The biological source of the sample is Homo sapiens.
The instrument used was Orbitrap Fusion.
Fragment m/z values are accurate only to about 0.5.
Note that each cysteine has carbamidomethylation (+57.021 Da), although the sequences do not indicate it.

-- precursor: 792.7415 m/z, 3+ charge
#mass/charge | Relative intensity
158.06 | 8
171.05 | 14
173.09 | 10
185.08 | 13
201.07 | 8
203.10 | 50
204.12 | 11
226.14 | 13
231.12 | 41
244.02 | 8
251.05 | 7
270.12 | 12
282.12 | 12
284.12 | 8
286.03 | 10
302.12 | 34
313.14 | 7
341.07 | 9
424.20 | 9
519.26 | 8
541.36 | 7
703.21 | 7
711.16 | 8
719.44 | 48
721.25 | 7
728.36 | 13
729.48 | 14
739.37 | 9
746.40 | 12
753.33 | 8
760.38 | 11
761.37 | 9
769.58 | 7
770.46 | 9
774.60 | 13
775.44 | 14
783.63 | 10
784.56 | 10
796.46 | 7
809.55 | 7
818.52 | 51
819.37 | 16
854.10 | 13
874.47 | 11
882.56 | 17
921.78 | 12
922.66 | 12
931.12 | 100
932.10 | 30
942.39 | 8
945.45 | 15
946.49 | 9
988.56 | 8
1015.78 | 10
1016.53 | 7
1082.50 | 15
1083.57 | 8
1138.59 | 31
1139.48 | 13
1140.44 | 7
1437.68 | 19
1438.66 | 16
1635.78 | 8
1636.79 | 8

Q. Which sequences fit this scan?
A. MVAVDPGAPTPEEHAQGAVTK(+8.01)PR(+10.01) - 99%

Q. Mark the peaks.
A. y1 (185.08) | y2 (282.12) | y4 (519.26) | y7 (746.40) | y8 (874.47) | y9 (945.45) | y10 (1082.50) | y13 (1437.68) | y13^2 (719.44) | y15 (1635.78) | y15^2 (818.52) | y16^2 (854.10) | y17^2 (882.56) | y18^2 (931.12) | y19^2 (988.56) | b2 (231.12) | b3 (302.12) | y7-H2O (728.36) | y7-NH3 (729.48) | y15-H2O^2 (809.55) | b3-H2O (284.12) | a2 (203.10) | y9 13C (946.49) | y10 13C (1083.57) | y13 13C (1438.66) | y15 13C (1636.79)

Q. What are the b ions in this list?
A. b2 and b3.